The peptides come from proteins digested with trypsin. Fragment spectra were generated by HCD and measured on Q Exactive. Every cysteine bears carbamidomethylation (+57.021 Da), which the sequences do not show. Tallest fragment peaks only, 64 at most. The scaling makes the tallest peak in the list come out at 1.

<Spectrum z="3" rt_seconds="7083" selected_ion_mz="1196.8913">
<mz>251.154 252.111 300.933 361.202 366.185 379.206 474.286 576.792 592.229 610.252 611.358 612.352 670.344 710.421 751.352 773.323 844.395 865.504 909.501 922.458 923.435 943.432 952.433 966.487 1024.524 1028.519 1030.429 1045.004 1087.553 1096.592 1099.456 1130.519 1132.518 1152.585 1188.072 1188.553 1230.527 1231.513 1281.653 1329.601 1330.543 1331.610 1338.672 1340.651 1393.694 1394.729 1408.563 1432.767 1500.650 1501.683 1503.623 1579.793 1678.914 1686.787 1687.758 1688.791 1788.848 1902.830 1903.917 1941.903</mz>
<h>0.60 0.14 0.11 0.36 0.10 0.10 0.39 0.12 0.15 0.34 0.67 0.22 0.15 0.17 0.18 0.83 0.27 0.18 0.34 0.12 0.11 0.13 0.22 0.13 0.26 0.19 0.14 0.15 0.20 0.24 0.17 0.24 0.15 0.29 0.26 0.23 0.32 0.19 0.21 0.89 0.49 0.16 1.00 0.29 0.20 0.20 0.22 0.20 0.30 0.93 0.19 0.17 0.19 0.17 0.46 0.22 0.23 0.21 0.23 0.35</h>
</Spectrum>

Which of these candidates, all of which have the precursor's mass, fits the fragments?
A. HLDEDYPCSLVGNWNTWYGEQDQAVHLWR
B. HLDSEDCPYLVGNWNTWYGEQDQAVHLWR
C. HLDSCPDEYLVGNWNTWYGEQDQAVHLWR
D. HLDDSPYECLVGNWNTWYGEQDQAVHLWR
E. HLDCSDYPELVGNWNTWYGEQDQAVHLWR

Option A. Counting the matched b and y ions gives 20 for A, 18 for B, 18 for C, 18 for D and 18 for E.

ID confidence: firm, 99%
Labelled peaks:
251.15 b2
361.20 y2
366.19 b3
474.29 y3
576.79 y9^2
592.23 b5-18
610.25 b5
710.42 y5
751.35 y12^2
773.32 b6
844.40 y13^2
909.50 y7
943.43 y15-17^2
1024.52 y8
1045.00 y16^2
1130.52 y18^2
1152.59 y9
1230.53 b10
1281.65 y10
1329.60 b11
1338.67 y11
1500.65 b13
1788.85 y14